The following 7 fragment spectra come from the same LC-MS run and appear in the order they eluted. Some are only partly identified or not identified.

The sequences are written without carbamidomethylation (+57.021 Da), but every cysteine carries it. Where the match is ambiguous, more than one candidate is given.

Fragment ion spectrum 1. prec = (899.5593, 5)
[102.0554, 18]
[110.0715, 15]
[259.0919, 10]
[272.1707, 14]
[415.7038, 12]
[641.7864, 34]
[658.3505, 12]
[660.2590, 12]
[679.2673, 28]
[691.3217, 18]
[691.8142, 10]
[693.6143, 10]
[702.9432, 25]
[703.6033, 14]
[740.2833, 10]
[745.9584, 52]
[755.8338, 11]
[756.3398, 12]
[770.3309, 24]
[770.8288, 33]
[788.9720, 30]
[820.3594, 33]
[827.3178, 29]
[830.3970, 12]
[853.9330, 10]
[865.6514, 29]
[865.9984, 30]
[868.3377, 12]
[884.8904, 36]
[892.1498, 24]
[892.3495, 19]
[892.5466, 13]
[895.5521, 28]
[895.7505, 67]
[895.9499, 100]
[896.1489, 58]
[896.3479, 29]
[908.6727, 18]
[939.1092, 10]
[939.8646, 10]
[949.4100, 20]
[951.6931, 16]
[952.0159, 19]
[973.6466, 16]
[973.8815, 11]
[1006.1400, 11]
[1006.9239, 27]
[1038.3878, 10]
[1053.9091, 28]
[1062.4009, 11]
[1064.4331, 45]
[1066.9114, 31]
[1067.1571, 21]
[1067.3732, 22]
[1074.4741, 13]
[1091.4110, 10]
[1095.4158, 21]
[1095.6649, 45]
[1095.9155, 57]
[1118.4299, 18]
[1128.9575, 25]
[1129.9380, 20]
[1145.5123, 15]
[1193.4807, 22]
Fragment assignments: 102.0554 (imm. E); 110.0715 (imm. H); 259.0919 (int EE); 272.1707 (y2); 415.7038 (y7^2+); 641.7864 (y11^2+); 658.3505 (y5); 660.2590 (b16^3+); 679.2673 (b17^3+); 691.3217 (y12^2+); 702.9432 (b18^3+); 740.2833 (b12-18^2+); 745.9584 (b19^3+); 755.8338 (y13^2+); 756.3398 (y6-17); 788.9720 (b20^3+); 820.3594 (y14^2+); 827.3178 (b21^3+); 830.3970 (y7); 865.6514 (b22^3+); 868.3377 (b14^2+); 884.8904 (y15^2+); 895.5521 (precursor-18^5+); 895.7505 (precursor-17^5+); 895.9499 (precursor-17^5+ iso1); 896.1489 (precursor-17^5+ iso2); 896.3479 (precursor-17^5+ iso3); 908.6727 (b23^3+); 949.4100 (y16^2+); 951.6931 (b24^3+); 1006.9239 (y17^2+); 1053.9091 (b18^2+); 1064.4331 (y18^2+); 1074.4741 (y9); 1118.4299 (b19^2+); 1128.9575 (y19^2+); 1145.5123 (y10); 1193.4807 (y20^2+)
Proposed peptide: IDDEEHDNEEDRTHENGAEEDDEEEEVHAEDGDEEKPR isolated at M+2 (0.90)
Explained intensity: 66% | Residues whose order the peaks leave open: I1-H14, E15-N16, E30-D31, G32-D33, E34-K36, P37-R38

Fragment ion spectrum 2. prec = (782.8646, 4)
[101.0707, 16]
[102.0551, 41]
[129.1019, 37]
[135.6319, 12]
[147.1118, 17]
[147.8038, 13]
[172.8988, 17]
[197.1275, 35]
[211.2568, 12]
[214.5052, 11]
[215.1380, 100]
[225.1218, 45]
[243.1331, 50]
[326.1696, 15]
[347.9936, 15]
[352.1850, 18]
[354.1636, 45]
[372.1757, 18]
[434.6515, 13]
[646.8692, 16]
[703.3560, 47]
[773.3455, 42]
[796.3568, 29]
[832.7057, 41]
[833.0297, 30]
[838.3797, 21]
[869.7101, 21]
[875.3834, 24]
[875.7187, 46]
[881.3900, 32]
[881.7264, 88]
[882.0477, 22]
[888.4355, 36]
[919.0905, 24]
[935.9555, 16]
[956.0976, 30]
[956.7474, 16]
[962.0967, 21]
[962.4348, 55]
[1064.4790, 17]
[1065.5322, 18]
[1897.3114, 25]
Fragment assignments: 101.0707 (imm. Q); 102.0551 (a1); 129.1019 (y1-18); 147.1118 (y1); 215.1380 (a2); 225.1218 (b2-18); 243.1331 (b2); 352.1850 (y6^2+); 354.1636 (b3-18); 372.1757 (b3); 703.3560 (y6); 796.3568 (b14-18^2+); 838.3797 (y23^3+); 881.3900 (y24^3+); 881.7264 (y24^3+ iso1); 888.4355 (y8); 919.0905 (y25^3+); 962.0967 (y26^3+); 962.4348 (b17^2+); 1064.4790 (y20^2+)
Proposed peptide: ELELEQEQEEHGASKGEESVNAPSDEKK isolated at M+2 (0.90)
Explained intensity: 61% | Residues whose order the peaks leave open: E1-L2, Q6-Q8, E9-E17, E18-V20, N21-A22, P23-K27

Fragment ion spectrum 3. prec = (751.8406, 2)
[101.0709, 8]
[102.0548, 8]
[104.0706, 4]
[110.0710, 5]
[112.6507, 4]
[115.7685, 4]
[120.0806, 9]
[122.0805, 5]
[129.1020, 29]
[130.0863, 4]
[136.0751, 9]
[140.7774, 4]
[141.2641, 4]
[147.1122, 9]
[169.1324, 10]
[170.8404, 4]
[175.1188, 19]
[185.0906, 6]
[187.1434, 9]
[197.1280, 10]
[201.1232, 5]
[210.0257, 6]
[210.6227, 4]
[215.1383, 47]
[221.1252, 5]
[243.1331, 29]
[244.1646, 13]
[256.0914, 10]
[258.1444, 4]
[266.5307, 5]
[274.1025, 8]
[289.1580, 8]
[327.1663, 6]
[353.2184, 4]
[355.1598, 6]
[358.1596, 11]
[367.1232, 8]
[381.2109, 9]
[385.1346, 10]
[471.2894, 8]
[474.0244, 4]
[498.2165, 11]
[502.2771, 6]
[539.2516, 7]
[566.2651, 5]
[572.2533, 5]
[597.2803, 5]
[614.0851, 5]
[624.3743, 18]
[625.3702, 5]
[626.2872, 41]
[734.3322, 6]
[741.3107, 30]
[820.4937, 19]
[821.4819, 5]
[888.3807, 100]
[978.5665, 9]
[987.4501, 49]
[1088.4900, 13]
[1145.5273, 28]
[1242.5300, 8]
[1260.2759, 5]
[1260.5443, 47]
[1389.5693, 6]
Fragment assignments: 102.0548 (imm. E); 120.0806 (imm. F); 136.0751 (imm. Y); 175.1188 (y1); 201.1232 (int TV); 215.1383 (a2); 243.1331 (b2); 256.0914 (int N[Deamidated]GT-18); 258.1444 (int GTV); 274.1025 (int N[Deamidated]GT); 289.1580 (y2); 358.1596 (b3); 498.2165 (b5-18); 539.2516 (y4); 597.2803 (b6-18); 626.2872 (y5); 741.3107 (y6); 888.3807 (y7); 987.4501 (y8); 1088.4900 (y9); 1145.5273 (y10); 1242.5300 (y11-18); 1260.5443 (y11); 1389.5693 (y12)
Proposed peptide: LEN[Deamidated]GTVFDSSYNR (0.99)
Explained intensity: 63% | Residues whose order the peaks leave open: S10-Y11

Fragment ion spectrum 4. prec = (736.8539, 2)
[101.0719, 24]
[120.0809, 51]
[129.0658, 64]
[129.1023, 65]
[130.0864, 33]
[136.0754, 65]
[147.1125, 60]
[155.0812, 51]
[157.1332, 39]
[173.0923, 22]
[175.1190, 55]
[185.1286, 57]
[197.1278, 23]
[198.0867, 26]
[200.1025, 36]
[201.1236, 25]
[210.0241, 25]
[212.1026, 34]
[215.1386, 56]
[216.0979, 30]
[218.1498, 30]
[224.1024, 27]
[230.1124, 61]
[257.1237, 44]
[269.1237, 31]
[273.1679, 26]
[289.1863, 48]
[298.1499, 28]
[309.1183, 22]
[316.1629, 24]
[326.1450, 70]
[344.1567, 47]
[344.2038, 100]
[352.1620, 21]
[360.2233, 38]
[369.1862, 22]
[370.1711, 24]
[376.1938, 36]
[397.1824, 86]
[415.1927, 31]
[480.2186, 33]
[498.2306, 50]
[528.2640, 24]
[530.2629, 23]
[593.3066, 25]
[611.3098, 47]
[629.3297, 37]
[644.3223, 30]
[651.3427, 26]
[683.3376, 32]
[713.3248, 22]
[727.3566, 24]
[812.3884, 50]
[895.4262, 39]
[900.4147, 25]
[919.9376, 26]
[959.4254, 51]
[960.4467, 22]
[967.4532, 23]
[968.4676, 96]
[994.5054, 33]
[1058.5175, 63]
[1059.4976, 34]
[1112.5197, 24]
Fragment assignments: 101.0719 (a2); 129.0658 (b2); 129.1023 (y1-18); 130.0864 (y1-17); 136.0754 (imm. Y); 147.1125 (y1); 198.0867 (int AGS-18); 200.1025 (b3); 201.1236 (y2-17); 216.0979 (int AGS); 218.1498 (y2); 257.1237 (b4); 289.1863 (y3); 316.1629 (a5); 326.1450 (b5-18); 344.1567 (b5); 360.2233 (y4); 397.1824 (b6-18); 415.1927 (b6); 498.2306 (b7-18); 611.3098 (b8-18); 629.3297 (b8); 1058.5175 (y10); 1112.5197 (y11-17)
Proposed peptide: AGAGSATLSM[Dioxidation]AYAAAK (0.75)

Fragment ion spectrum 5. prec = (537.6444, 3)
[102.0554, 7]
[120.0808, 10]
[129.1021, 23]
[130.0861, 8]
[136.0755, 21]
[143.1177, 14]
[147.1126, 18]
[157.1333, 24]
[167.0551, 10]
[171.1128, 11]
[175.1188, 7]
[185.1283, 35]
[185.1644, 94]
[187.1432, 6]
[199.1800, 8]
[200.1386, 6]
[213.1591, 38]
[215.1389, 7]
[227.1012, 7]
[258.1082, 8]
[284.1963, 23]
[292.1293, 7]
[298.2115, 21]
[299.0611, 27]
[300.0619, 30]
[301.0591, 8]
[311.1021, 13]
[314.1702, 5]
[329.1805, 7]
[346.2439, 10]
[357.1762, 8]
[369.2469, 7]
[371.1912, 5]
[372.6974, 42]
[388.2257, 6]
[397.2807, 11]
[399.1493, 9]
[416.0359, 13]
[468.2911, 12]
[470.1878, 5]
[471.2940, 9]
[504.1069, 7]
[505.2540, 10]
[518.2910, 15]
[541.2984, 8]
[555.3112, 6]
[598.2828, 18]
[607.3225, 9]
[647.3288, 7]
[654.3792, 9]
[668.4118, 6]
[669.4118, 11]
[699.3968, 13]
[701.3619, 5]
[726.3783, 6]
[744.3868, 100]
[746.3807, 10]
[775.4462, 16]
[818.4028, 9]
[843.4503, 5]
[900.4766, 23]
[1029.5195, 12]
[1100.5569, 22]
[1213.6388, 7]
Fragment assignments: 102.0554 (imm. E); 129.1021 (y1-18); 130.0861 (y1-17); 147.1126 (y1); 157.1333 (int IA-28); 185.1283 (int IA); 185.1644 (a2); 200.1386 (int AK); 213.1591 (b2); 227.1012 (int PE); 258.1082 (int AEG); 284.1963 (b3); 298.2115 (int IAI); 314.1702 (int IAE); 346.2439 (y3); 357.1762 (int AEGV); 369.2469 (int AIIA); 371.1912 (int IAEG); 372.6974 (y7^2+); 397.2807 (b4); 399.1493 (int PEGD); 470.1878 (int PEGDA); 518.2910 (y5); 598.2828 (int PEGDAK); 607.3225 (y12^2+); 647.3288 (y6); 726.3783 (y7-18); 744.3868 (y7); 843.4503 (y8); 900.4766 (y9); 1029.5195 (y10); 1100.5569 (y11); 1213.6388 (y12)
Proposed peptide: VIAIIAEGVPEGDAKK isolated at M+1 (0.99)
Explained intensity: 66% | Residues whose order the peaks leave open: V1-I2, G12-D13, A14-K15

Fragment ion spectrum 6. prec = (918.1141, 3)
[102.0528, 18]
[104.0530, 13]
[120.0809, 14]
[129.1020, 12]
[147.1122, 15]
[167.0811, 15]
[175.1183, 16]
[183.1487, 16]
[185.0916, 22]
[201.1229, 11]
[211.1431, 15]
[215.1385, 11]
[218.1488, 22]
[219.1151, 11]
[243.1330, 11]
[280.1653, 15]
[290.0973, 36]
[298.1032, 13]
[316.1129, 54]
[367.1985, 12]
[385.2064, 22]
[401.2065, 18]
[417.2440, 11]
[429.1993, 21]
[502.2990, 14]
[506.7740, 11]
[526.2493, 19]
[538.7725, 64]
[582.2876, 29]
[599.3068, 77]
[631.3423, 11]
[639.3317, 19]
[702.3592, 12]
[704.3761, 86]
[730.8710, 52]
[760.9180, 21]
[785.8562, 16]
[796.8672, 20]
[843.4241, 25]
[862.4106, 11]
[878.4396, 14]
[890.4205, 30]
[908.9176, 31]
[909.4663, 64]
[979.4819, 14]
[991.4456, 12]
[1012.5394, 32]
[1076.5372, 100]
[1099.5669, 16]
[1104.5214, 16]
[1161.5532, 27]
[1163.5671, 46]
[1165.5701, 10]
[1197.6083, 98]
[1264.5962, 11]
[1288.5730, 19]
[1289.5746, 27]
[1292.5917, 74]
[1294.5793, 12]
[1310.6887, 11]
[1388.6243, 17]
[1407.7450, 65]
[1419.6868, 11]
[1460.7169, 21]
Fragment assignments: 104.0530 (imm. M); 129.1020 (y1-18); 147.1122 (y1); 201.1229 (y2-17); 218.1488 (y2); 290.0973 (b3); 385.2064 (int PSLS); 502.2990 (y5); 506.7740 (y10-64^2+); 538.7725 (y10^2+); 582.2876 (y11^2+); 702.3592 (int PPHQEI); 730.8710 (y14^2+); 862.4106 (b8); 878.4396 (y8); 979.4819 (y9); 991.4456 (b9); 1012.5394 (y10-64); 1076.5372 (y10); 1099.5669 (y11-64); 1104.5214 (b10); 1161.5532 (b11); 1163.5671 (y11); 1264.5962 (a12); 1292.5917 (b12)
Proposed peptide: SSDLPPHQEIGMPSLSPTM[Oxidation]TQGNIAK (0.99)
Explained intensity: 41% | Cleavage: one end was not made by the enzyme | Residues whose order the peaks leave open: S1-D3, L4-Q8, P13-L15, M19-Q21, G22-I24

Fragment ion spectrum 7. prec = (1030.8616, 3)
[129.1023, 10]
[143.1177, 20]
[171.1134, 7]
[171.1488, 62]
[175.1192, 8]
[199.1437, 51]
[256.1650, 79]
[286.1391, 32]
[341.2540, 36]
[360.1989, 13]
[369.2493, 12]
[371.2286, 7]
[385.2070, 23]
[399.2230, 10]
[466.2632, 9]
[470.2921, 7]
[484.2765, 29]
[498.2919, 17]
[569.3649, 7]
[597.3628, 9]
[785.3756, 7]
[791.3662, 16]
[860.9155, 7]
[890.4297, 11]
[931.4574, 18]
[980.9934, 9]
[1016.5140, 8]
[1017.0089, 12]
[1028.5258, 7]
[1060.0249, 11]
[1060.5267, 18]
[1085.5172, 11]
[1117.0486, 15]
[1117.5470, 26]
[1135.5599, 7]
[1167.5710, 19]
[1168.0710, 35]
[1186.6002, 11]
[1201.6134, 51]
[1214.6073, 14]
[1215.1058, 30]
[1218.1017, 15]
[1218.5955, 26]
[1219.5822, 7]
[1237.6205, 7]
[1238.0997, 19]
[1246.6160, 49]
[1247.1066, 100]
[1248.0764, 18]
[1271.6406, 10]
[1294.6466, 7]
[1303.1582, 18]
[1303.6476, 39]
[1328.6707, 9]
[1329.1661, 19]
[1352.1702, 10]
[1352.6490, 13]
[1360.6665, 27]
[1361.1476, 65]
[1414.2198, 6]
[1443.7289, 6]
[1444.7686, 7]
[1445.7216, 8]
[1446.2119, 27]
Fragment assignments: 143.1177 (int GI-28); 171.1134 (int GI); 171.1488 (a2); 175.1192 (y1); 199.1437 (b2); 256.1650 (b3); 286.1391 (int GID); 341.2540 (a4); 360.1989 (y3); 369.2493 (b4); 385.2070 (int VGID); 399.2230 (int GIDL); 466.2632 (b5-18); 484.2765 (b5); 569.3649 (a6); 597.3628 (b6); 791.3662 (y7); 890.4297 (y8); 931.4574 (y18^2+); 980.9934 (y19^2+); 1016.5140 (y20^2+); 1017.0089 (y20^2+ iso1); 1060.0249 (y21^2+); 1060.5267 (y21^2+ iso1); 1117.0486 (y22^2+); 1117.5470 (y22^2+ iso1); 1167.5710 (y23^2+); 1168.0710 (y23^2+ iso1); 1201.6134 (y11); 1214.6073 (y25-64^2+); 1215.1058 (y25-64^2+ iso1); 1218.1017 (y24^2+); 1218.5955 (y24^2+ iso1); 1237.6205 (y25-18^2+); 1238.0997 (y25-17^2+); 1246.6160 (y25^2+); 1294.6466 (y26-17^2+); 1303.1582 (y26^2+); 1328.6707 (y27-64^2+); 1329.1661 (y27-64^2+ iso1); 1352.1702 (y27-17^2+); 1360.6665 (y27^2+); 1445.7216 (y29^2+); 1446.2119 (y29^2+ iso1)
Proposed peptide: VVGIDLGTTNSAVAAM[Oxidation]EGGKPTIVTNSEGQR isolated at M+2 (0.98)
Explained intensity: 72% | Residues whose order the peaks leave open: A14-K20, P21-I23, T25-E28, G29-Q30

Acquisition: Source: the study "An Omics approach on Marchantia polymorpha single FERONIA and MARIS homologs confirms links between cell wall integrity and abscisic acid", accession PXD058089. The specimen is from Marchantia polymorpha. Sample conditions: run type: fraction series; material: thallus with rhizoids; pooled conditions: Tak-1, Tak-2, Mpfer-1, Mpmri-1; extract: strong cation exchange fractionation; fraction: SCX fraction 6. Proteolytic enzyme: trypsin. Spectra were acquired by HCD fragmentation; the instrument was Q Exactive Plus.